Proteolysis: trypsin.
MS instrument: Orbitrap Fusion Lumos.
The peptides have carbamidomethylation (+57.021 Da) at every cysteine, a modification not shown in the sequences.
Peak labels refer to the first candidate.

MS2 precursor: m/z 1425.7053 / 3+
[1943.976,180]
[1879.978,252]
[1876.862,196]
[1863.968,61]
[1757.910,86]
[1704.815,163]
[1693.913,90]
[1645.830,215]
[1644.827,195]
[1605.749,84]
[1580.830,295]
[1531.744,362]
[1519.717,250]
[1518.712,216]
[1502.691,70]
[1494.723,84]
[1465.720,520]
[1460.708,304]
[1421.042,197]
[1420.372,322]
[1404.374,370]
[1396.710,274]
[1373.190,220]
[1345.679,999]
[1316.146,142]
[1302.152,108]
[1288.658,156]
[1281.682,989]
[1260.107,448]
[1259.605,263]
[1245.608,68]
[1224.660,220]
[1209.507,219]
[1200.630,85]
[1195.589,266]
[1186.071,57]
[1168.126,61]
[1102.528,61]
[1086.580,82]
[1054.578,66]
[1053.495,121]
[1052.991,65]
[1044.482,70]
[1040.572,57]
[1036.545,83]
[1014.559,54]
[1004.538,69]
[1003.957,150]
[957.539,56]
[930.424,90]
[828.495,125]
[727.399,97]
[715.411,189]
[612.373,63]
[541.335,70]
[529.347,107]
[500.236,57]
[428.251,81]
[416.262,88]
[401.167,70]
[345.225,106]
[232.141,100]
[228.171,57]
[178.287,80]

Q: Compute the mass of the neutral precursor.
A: Neutral mass = 3 × (m/z − 1.00728) = 4274.094 Da.

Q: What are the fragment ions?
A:
232.14	y2+
345.23	y3+
416.26	y4+
529.35	y5+
715.41	y7+
828.50	y8+
957.54	y9+
1288.66	y12+
1345.68	y13+
1460.71	y14+
1531.74	y15+
1644.83	y16+
1757.91	y17+
1943.98	y19+
1036.55	y20++
1209.51	b10+
1518.71	b13+
1605.75	b14+
1704.82	b15+
1876.86	b17+
1052.99	b19++
1102.53	b20++
1259.61	b23++
1316.15	b24++
1465.72	b27++
1040.57	y10-CH4SO+
1224.66	y12-CH4SO+
1281.68	y13-CH4SO+
1396.71	y14-CH4SO+
1580.83	y16-CH4SO+
1693.91	y17-CH4SO+
1879.98	y19-CH4SO+
1004.54	y20-CH4SO++
930.42	b17-NH3++
1044.48	b19-NH3++
1186.07	b22-H2O++
1404.37	p-CH4SO+++
228.17	internal VK
401.17	internal VGDE
428.25	internal KGEI
1053.50	b19++ 13C
1260.11	b23++ 13C
1519.72	b13+ 13C
1645.83	y16+ 13C

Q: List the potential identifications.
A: SNQGTCYNQRPIVSVGDEVVKGEILADGPSM[+15.9949]ELGELALGR
Chance of being right: 99%

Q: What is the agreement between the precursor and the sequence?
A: The mass error is -0.2 ppm, as the calculated m/z is 1425.7055.

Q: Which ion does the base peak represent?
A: Assignment for m/z 1345.679: y13+, i.e. the last 13 residues (GPSMELGELALGR), charge 1+.

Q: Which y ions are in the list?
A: y2, y3, y4, y5, y7, y8, y9, y12, y13, y14, y15, y16, y17, y19 and y20.

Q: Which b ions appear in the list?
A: b10, b13, b14, b15, b17, b19, b20, b23, b24 and b27.